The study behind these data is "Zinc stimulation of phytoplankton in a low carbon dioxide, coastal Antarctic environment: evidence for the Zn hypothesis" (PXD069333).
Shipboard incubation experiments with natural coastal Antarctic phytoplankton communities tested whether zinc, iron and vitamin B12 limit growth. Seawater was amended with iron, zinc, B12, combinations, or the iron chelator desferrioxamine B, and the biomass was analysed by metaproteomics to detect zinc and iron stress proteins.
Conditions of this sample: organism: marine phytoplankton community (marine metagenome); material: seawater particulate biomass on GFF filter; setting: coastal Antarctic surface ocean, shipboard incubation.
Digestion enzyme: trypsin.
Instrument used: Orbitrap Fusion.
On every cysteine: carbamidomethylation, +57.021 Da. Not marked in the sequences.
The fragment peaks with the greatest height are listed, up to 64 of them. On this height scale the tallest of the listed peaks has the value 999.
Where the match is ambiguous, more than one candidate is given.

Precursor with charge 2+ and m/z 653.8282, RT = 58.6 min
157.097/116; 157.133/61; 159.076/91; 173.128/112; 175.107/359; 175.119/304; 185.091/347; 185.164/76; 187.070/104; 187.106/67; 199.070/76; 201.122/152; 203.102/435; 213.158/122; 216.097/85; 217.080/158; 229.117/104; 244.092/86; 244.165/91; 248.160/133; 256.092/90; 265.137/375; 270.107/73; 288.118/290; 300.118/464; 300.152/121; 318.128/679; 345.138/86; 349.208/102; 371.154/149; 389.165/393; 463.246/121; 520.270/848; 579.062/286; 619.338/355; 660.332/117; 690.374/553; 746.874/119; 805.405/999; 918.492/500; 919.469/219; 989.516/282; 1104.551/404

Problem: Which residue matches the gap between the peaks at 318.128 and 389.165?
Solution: The spacing comes out at 71.037. That corresponds to alanine (A), residue mass 71.037.

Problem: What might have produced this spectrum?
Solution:
- TTDALDAVGNTTK: 99%

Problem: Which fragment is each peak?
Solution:
| m/z | ion |
|---|---|
| 248.16 | y2 |
| 349.21 | y3 |
| 463.25 | y4 |
| 520.27 | y5 |
| 619.34 | y6 |
| 690.37 | y7 |
| 805.41 | y8 |
| 918.49 | y9 |
| 989.52 | y10 |
| 1104.55 | y11 |
| 203.10 | b2 |
| 318.13 | b3 |
| 389.17 | b4 |
| 185.09 | b2-H2O |
| 300.12 | b3-H2O |
| 371.15 | b4-H2O |
| 175.11 | a2 |
| 157.10 | internal-VG |
| 159.08 | internal-DA-CO |
| 187.07 | internal-DA |
| 199.07 | internal-TD-H2O |
| 201.12 | internal-LD-CO |
| 216.10 | internal-NT |
| 217.08 | internal-TD |
| 229.12 | internal-LD |
| 270.11 | internal-TDA-H2O |
| 288.12 | internal-TDA |
| 300.15 | internal-DAL |

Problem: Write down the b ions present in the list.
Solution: b2, b3 and b4.

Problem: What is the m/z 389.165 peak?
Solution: m/z 389.165, ion b4, the first 4 residues (TTDA), charge 1+.